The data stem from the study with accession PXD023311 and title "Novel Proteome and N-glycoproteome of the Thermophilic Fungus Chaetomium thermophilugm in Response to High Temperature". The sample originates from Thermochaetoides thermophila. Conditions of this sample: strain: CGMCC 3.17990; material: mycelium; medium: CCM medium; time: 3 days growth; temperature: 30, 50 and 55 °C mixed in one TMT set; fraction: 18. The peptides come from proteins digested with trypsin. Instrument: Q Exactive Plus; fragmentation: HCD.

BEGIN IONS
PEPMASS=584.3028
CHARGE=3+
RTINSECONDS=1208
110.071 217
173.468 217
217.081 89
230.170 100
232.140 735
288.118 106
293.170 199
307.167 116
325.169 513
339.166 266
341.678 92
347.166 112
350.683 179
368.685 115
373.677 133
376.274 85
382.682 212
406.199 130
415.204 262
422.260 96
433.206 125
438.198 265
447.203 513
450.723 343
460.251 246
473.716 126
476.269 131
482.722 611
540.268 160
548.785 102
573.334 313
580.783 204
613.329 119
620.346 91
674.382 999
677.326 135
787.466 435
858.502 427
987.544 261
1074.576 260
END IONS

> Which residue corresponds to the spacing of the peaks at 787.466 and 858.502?
The match is alanine (A): gap 71.036, residue mass 71.037.

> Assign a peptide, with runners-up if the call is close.
[TMT6plex]-M[Oxidation]YHSEAITLLDGR
ID confidence: almost certain, 99%

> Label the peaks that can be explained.
| m/z | ion |
|---|---|
| 110.071 | Imm-H |
| 217.081 | int(SE) |
| 230.170 | tag ion |
| 232.140 | y2 |
| 288.118 | int(SEA) |
| 339.166 | b3(2+) |
| 347.166 | y3 |
| 373.677 | b4-18(2+) |
| 382.682 | b4(2+) |
| 438.198 | b5-18(2+) |
| 447.203 | b5(2+) |
| 460.251 | y4 |
| 473.716 | b6-18(2+) |
| 476.269 | b2-64 |
| 482.722 | b6(2+) |
| 540.268 | b2 |
| 573.334 | y5 |
| 580.783 | b8-18(2+) |
| 613.329 | b3-64 |
| 674.382 | y6 |
| 677.326 | b3 |
| 787.466 | y7 |
| 858.502 | y8 |
| 987.544 | y9 |
| 1074.576 | y10 |

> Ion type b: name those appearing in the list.
b2, b3, b4, b5 and b6.

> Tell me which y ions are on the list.
y2, y3, y4, y5, y6, y7, y8, y9 and y10.

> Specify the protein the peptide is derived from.
Glyoxal oxidase-like protein (CTHT_0053960, G0SBL0, Chaetomium thermophilum), residues 949 to 961.